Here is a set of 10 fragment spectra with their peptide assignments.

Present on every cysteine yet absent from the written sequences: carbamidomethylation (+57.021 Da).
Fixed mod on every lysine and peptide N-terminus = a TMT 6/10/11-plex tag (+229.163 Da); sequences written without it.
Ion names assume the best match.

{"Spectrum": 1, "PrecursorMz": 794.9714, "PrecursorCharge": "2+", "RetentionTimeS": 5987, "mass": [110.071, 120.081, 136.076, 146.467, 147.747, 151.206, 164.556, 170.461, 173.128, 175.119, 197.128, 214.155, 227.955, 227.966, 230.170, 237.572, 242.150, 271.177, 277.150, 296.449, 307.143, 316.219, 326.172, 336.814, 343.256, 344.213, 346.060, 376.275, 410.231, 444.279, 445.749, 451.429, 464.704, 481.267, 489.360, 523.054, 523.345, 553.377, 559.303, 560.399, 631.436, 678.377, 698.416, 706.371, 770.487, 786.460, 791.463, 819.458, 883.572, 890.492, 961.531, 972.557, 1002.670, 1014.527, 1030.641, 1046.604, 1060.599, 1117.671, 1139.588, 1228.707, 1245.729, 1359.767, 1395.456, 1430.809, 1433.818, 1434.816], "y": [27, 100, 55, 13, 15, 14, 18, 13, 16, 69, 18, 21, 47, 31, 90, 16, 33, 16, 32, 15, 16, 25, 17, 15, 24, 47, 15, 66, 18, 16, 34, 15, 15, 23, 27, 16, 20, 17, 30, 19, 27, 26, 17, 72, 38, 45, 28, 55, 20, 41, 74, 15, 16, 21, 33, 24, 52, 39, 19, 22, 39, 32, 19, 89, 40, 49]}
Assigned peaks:
175.119 → y1 +R
770.487 → y8
883.572 → y9 +I
1030.641 → y10 +F
1117.671 → y11 +S
1245.729 → y12 +Q
344.213 → b1 +N
559.303 → b3 +QS
706.371 → b4 +F
819.458 → b5 +I
890.492 → b6 +A
961.531 → b7 +A
1060.599 → b8 +V
271.177 → y2-17
1228.707 → y12-17
316.219 → a1
444.279 → a2
678.377 → a4
791.463 → a5
786.460 → precursor-17^2
242.150 → AAV internal
120.081 → imm F
230.170 → whole tag
Candidates: {"NQSFIAAVIGAIR": "99%"}
Modified residues: only the fixed ones
Elemental formula: C69[13C]4H122N19[15N]O19
Backbone bonds with an ion: 9 of 12
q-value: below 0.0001
Measured neutral mass: 1587.928 Da
Residues whose order the peaks leave open: I9-I12

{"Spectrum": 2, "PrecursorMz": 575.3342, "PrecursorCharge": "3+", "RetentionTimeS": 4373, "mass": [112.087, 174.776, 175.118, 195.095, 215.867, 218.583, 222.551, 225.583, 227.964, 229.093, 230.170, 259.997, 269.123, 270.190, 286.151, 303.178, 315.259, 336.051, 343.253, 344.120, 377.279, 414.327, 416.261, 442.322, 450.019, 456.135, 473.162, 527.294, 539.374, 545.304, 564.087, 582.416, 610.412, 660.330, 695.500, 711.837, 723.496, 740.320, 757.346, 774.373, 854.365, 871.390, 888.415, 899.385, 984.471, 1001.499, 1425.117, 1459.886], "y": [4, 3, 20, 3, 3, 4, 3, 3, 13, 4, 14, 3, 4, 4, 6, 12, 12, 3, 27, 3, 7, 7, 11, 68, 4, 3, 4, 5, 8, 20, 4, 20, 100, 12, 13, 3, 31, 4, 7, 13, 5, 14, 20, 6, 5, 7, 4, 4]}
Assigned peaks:
175.118 → y1 +R
303.178 → y2 +Q
416.261 → y3 +I
545.304 → y4 +E
660.330 → y5 +D
774.373 → y6 +N
888.415 → y7 +N
1001.499 → y8 +L
343.253 → b1 +I
442.322 → b2 +V
539.374 → b3 +P
610.412 → b4 +A
723.496 → b5 +I
286.151 → y2-17
527.294 → y4-18
757.346 → y6-17
871.390 → y7-17
984.471 → y8-17
315.259 → a1
414.327 → a2
582.416 → a4
695.500 → a5
229.093 → NN internal
344.120 → NND internal
473.162 → NNDE internal
112.087 → imm R-17
230.170 → whole tag
Candidates: {"IVPAILNNDEIQR": "99%"}
Modified residues: only the fixed ones
Elemental formula: C73[13C]4H131N20[15N]O23
Backbone bonds with an ion: 12 of 12
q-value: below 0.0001
Measured neutral mass: 1722.981 Da
Residues whose order the peaks leave open: none

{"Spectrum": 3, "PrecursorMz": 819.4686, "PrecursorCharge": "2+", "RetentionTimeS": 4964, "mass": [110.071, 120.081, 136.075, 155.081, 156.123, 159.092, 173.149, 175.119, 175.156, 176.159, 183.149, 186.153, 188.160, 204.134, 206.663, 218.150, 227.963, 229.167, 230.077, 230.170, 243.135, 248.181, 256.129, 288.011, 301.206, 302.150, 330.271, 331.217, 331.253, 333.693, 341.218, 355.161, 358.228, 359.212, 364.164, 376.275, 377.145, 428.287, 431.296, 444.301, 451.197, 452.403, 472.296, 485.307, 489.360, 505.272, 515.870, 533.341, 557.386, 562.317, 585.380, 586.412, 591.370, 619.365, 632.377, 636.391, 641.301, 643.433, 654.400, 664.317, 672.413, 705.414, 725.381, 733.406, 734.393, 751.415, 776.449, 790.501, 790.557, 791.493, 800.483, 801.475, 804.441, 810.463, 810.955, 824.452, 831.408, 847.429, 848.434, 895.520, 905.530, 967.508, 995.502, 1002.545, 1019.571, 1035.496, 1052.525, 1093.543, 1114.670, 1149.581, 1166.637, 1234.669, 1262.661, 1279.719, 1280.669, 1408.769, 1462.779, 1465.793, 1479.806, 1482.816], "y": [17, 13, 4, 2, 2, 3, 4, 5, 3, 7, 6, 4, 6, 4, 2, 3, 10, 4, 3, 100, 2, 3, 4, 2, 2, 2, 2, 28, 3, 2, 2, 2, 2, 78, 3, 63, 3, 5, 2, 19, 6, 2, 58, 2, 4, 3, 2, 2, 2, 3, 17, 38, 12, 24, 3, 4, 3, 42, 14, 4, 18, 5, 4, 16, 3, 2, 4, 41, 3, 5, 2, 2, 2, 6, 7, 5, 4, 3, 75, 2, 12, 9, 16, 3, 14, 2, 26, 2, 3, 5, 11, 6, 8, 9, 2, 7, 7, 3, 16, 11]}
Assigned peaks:
376.275 → y1 +K
489.360 → y2 +I
586.412 → y3 +P
643.433 → y4 +G
790.501 → y5 +F
905.530 → y6 +D
1019.571 → y7 +N
1166.637 → y8 +F
1279.719 → y9 +L
359.212 → b1 +E
472.296 → b2 +L
619.365 → b3 +F
733.406 → b4 +N
848.434 → b5 +D
995.502 → b6 +F
1052.525 → b7 +G
1149.581 → b8 +P
1262.661 → b9 +I
1002.545 → y7-17
831.408 → b5-17
1035.496 → b7-17
331.217 → a1
444.301 → a2
591.370 → a3
705.414 → a4
967.508 → a6
1234.669 → a9
810.463 → precursor-18^2
810.955 → precursor-17^2
155.081 → GP internal
230.077 → ND internal
302.150 → FGP internal
377.145 → FND internal
120.081 → imm F
230.170 → whole tag
Candidates: {"ELFNDFGPIK": "99%"}
Modified residues: only the fixed ones
Elemental formula: C72[13C]8H122N14[15N]2O20
Backbone bonds with an ion: 9 of 9
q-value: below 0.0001
Measured neutral mass: 1636.923 Da
Residues whose order the peaks leave open: none

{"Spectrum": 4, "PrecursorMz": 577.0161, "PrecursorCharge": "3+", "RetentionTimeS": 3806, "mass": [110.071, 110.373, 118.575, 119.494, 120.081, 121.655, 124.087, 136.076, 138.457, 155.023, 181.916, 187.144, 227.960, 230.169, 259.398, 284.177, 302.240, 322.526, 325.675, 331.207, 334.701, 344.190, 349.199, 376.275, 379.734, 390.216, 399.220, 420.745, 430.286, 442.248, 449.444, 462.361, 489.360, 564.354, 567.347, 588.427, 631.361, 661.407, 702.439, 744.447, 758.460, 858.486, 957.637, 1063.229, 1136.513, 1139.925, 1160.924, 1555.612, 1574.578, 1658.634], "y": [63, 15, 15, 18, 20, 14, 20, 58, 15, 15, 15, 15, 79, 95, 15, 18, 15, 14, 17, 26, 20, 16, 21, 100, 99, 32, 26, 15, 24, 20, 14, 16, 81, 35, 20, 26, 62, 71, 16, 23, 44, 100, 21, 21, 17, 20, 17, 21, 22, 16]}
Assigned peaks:
376.275 → y1 +K
564.354 → y3 +TS
661.407 → y4 +P
331.207 → y4^2
758.460 → y5 +P
379.734 → y5^2
430.286 → b2 +SL
631.361 → b5 +GSG
744.447 → b6 +L
858.486 → b7 +N
230.169 → whole tag
Candidates: {"SLGSGLNLPPTSK": "99%"}
Modified residues: only the fixed ones
Elemental formula: C71[13C]8H135N17[15N]2O23
Backbone bonds with an ion: 8 of 12
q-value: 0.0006
Measured neutral mass: 1728.026 Da
Residues whose order the peaks leave open: S1-L2, G3-G5, T11-S12

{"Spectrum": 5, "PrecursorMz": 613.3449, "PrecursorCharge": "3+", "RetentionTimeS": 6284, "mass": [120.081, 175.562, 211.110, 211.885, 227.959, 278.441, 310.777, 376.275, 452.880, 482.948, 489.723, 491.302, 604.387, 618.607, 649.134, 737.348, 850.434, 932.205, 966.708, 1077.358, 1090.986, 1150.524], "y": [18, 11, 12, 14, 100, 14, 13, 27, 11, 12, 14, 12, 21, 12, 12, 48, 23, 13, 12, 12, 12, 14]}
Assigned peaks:
376.275 → y1 +K
491.302 → y2 +D
604.387 → y3 +L
737.348 → b4
850.434 → b5 +L
120.081 → imm F
Candidates: {"AFCELAEAILDK": "90%"}
Modified residues: only the fixed ones
Elemental formula: C77[13C]8H138N16[15N]2O24S
Backbone bonds with an ion: 5 of 11
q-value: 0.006
Measured neutral mass: 1837.013 Da
Residues whose order the peaks leave open: A1-E4, A6-I9

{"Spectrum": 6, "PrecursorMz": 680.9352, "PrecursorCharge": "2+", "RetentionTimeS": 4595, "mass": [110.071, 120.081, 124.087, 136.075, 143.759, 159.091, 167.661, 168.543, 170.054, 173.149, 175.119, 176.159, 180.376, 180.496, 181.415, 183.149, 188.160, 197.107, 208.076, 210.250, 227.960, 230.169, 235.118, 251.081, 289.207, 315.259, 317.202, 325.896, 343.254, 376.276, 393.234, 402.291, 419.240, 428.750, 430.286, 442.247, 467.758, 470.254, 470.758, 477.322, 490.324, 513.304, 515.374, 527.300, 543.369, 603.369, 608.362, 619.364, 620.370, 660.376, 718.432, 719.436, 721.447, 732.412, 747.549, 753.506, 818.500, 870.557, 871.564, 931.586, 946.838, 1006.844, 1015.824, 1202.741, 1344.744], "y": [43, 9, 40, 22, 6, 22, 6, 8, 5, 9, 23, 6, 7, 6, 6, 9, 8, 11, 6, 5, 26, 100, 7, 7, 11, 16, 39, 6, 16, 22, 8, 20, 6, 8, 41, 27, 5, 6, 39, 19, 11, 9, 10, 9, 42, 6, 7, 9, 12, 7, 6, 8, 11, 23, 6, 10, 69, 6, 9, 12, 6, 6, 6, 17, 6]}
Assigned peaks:
376.276 → y1 +K
477.322 → y2 +T
608.362 → y3 +M
721.447 → y4 +L
818.500 → y5 +P
931.586 → y6 +L
317.202 → b1 +S
430.286 → b2 +I
543.369 → b3 +L
753.506 → b5 +PL
289.207 → a1
402.291 → a2
515.374 → a3
230.169 → whole tag
Candidates: {"SILPLMTK": "99%"}
Modified residues: only the fixed ones
Elemental formula: C57[13C]8H115N11[15N]2O15S
Backbone bonds with an ion: 7 of 7
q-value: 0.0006
Measured neutral mass: 1359.856 Da
Residues whose order the peaks leave open: none

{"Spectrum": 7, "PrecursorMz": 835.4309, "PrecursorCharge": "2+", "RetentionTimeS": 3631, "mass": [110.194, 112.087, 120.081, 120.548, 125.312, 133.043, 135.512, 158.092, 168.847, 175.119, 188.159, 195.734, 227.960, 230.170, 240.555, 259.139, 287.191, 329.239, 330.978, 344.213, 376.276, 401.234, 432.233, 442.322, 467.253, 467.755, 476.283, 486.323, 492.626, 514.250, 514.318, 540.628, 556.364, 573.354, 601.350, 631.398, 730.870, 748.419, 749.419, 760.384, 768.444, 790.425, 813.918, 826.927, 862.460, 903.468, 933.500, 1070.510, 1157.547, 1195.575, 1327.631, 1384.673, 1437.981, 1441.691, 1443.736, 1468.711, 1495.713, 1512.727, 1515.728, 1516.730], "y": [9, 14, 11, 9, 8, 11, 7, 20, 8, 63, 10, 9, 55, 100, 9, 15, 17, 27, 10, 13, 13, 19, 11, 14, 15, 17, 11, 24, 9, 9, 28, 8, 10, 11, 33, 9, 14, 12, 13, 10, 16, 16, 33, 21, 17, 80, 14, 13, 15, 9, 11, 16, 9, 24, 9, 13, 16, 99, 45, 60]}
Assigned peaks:
175.119 → y1 +R
476.283 → y4 +SLT
287.191 → b1 +G
344.213 → b2 +G
401.234 → b3 +G
514.318 → b4 +L
601.350 → b5 +S
748.419 → b6 +F
862.460 → b7 +N
933.500 → b8 +A
158.092 → y1-17
259.139 → y2-17
486.323 → a4
573.354 → a5
112.087 → imm R-17
120.081 → imm F
133.043 → imm C(cam)
230.170 → whole tag
Candidates: {"GGGLSFNATCSLTR": "99%"}
Modified residues: only the fixed ones
Elemental formula: C67[13C]4H117N20[15N]O23S
Backbone bonds with an ion: 10 of 13
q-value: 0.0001
Measured neutral mass: 1668.847 Da
Residues whose order the peaks leave open: T9-C10, S11-T13

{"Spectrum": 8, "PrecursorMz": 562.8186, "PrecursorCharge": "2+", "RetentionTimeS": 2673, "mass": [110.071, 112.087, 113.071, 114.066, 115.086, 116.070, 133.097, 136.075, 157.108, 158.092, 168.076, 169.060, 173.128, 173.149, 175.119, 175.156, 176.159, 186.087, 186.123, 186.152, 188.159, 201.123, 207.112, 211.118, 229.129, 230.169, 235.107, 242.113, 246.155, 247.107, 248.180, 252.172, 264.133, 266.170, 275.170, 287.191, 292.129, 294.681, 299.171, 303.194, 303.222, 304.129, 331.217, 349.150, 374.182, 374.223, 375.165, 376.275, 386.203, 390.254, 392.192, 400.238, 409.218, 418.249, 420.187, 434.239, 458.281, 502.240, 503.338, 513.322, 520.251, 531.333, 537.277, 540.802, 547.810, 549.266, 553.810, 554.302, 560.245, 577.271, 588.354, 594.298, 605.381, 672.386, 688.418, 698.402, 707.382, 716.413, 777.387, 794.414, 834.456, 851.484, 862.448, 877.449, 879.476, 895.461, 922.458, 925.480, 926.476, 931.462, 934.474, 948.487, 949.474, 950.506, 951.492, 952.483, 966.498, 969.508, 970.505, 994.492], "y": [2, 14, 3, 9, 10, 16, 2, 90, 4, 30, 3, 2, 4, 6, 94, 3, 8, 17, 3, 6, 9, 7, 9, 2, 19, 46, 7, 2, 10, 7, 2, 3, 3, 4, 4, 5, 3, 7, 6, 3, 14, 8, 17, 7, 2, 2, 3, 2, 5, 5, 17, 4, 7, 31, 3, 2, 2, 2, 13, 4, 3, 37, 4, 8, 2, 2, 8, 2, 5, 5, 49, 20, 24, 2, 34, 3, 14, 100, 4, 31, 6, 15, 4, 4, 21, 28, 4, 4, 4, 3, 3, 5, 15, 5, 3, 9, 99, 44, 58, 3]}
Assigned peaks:
175.119 → y1 +R
246.155 → y2 +A
409.218 → y3 +Y
537.277 → y4 +Q
594.298 → y5 +G
707.382 → y6 +L
794.414 → y7 +S
331.217 → b1 +T
418.249 → b2 +S
531.333 → b3 +L
588.354 → b4 +G
716.413 → b5 +Q
879.476 → b6 +Y
950.506 → b7 +A
157.108 → y1-18
158.092 → y1-17
229.129 → y2-17
392.192 → y3-17
520.251 → y4-17
577.271 → y5-17
777.387 → y7-17
400.238 → b2-18
513.322 → b3-18
698.402 → b5-18
862.448 → b6-17
303.222 → a1
390.254 → a2
503.338 → a3
688.418 → a5
851.484 → a6
553.810 → precursor-18^2
554.302 → precursor-17^2
173.128 → SL-28 internal
186.087 → GQ internal
201.123 → SL internal
207.112 → YA-28 internal
235.107 → YA internal
264.133 → QY-28 internal
292.129 → QY internal
299.171 → LGQ internal
349.150 → GQY internal
386.203 → SLGQ internal
420.187 → GQYA internal
112.087 → imm R-17
136.075 → imm Y
230.169 → whole tag
Candidates: {"TSLGQYAR": "99%"}
Modified residues: only the fixed ones
Elemental formula: C46[13C]4H82N13[15N]O15
Backbone bonds with an ion: 7 of 7
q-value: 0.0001
Measured neutral mass: 1123.623 Da
Residues whose order the peaks leave open: none

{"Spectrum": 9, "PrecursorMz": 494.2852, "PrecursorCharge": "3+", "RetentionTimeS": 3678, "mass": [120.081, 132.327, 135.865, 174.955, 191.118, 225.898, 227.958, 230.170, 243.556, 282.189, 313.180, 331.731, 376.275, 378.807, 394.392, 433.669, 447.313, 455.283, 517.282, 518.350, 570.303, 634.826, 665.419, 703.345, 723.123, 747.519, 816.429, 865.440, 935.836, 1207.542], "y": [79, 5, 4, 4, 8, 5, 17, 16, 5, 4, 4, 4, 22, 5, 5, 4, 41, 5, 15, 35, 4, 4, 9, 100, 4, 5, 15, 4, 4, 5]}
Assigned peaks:
376.275 → y1 +K
447.313 → y2 +A
518.350 → y3 +A
665.419 → y4 +F
517.282 → b3 +TGE
703.345 → b5 +AD
816.429 → b6 +I
570.303 → b4-18
120.081 → imm F
230.170 → whole tag
Candidates: {"TGEADIFAAK": "99%"}
Modified residues: only the fixed ones
Elemental formula: C61[13C]8H111N13[15N]2O20
Backbone bonds with an ion: 6 of 9
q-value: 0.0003
Measured neutral mass: 1479.834 Da
Residues whose order the peaks leave open: T1-E3, A4-D5

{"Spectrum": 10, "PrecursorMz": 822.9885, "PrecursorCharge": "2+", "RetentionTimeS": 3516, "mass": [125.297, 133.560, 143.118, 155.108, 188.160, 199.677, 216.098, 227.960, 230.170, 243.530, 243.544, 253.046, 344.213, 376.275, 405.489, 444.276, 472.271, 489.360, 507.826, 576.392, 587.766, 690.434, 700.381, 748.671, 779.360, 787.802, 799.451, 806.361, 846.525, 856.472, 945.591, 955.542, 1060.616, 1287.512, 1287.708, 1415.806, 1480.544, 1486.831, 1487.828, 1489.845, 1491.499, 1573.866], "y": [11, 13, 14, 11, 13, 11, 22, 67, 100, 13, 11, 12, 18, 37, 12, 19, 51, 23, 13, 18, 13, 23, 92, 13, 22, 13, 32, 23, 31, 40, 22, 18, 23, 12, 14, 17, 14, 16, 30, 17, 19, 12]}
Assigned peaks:
376.275 → y1 +K
489.360 → y2 +I
576.392 → y3 +S
690.434 → y4 +N
846.525 → y6 +GV
945.591 → y7 +V
1060.616 → y8 +D
344.213 → b2 +GG
472.271 → b3 +Q
700.381 → b5 +ID
799.451 → b6 +V
856.472 → b7 +G
955.542 → b8 +V
444.276 → a3
230.170 → whole tag
Candidates: {"GGQIDVGVNSIK": "99%"}
Modified residues: only the fixed ones
Elemental formula: C66[13C]8H127N17[15N]2O22
Backbone bonds with an ion: 10 of 11
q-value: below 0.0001
Measured neutral mass: 1643.962 Da
Residues whose order the peaks leave open: G1-G2

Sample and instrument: The sample was obtained from Drosophila melanogaster. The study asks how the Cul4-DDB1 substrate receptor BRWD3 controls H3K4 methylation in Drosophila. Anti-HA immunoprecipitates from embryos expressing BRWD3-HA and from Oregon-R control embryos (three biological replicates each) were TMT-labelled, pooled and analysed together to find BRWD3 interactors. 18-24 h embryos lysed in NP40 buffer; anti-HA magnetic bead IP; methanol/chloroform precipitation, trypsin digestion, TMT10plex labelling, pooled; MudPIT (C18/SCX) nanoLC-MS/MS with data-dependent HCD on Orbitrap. Sample conditions: material: embryos; time: 18-24 h after egg laying; extract: anti-HA immunoprecipitation; mixed conditions: BRWD3-HA IP and Oregon-R control IP, 3 replicates each. The protease used was trypsin. Peptides were fragmented with HCD and the spectra were recorded on Orbitrap Fusion.